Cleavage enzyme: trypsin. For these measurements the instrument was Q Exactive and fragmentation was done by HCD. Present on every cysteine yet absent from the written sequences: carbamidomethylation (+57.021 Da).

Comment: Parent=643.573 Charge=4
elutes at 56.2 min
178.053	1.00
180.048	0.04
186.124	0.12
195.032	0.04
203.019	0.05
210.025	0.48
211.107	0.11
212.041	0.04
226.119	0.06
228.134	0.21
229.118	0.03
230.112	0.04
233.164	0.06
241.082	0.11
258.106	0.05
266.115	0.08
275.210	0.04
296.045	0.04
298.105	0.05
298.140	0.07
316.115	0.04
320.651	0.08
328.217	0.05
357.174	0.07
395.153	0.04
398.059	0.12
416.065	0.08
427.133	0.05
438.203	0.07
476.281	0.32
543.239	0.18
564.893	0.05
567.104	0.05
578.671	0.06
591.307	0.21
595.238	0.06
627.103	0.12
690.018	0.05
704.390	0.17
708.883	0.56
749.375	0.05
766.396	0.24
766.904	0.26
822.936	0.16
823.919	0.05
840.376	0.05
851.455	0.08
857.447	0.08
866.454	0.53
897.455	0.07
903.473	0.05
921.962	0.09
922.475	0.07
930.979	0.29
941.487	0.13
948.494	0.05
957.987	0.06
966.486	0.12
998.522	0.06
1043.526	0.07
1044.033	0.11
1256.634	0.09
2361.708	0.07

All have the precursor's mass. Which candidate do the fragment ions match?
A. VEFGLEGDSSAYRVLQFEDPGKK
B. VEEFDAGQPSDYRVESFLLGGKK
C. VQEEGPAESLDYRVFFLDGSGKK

Candidate C.

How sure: confident
Peak assignments: y12++ = 708.883 | y15++ = 866.454 | y5+ = 476.281 | y16++ = 930.979 | y13++ M+1 = 766.904 | y13++ = 766.396 | y6+ = 591.307 | b2+ = 228.134 | b5+ = 543.239 | y7+ = 704.390 | y14++ = 822.936 | y17++ = 966.486 | int. GK = 186.124 | b2-NH3+ = 211.107 | y19++ M+1 = 1044.033 | y16-H2O++ = 921.962 | y15-H2O++ = 857.447 | y8+ = 851.455 | y16-NH3++ = 922.475 | int. PAE = 298.140 | b3+ = 357.174 | y19++ = 1043.526 | y9+ = 998.522 | int. GPA = 226.119 | y17-NH3++ = 957.987 | b8+ = 840.376 | int. QE = 258.106 | int. EEG = 316.115 | y2+ = 275.210 | int. QE-CO = 230.112 | int. LD = 229.118